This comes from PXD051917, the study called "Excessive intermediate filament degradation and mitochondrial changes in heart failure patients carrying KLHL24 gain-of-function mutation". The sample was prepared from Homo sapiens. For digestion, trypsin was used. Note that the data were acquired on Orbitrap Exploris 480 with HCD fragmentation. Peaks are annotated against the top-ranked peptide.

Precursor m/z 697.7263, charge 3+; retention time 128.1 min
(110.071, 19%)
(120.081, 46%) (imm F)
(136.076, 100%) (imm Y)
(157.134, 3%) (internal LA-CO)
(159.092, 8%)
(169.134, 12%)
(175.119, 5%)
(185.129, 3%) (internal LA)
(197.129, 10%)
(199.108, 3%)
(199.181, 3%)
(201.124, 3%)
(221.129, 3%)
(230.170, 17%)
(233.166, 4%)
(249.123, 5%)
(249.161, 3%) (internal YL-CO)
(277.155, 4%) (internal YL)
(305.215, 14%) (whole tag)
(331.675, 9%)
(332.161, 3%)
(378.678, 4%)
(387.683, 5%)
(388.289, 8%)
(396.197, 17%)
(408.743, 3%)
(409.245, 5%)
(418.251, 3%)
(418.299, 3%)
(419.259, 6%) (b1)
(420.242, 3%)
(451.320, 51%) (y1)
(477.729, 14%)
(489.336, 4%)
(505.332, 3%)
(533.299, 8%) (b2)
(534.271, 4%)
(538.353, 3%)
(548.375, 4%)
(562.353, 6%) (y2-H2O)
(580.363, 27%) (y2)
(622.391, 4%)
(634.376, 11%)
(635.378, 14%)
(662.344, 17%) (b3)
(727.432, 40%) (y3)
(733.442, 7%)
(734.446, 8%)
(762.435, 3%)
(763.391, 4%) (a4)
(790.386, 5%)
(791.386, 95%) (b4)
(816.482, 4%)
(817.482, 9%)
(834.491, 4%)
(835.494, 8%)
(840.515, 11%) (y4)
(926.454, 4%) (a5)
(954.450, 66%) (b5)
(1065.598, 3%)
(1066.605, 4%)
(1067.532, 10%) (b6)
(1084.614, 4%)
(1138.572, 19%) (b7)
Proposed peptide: (tmtpro)-NNEEYLALIFEK(tmtpro), probability 0.99
Mods: a TMTpro tag on the N-terminus and a TMTpro tag on K12; Molecular formula: C84[13C]14H153N17[15N]4O28; Calculated monoisotopic mass: 2090.1545 Da; Error: +1.2 ppm; Bond coverage: 11 of 11; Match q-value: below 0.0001; From protein: Sulfhydryl oxidase 1 (QSOX1, O00391); Location: 183-194; Organism: Homo sapiens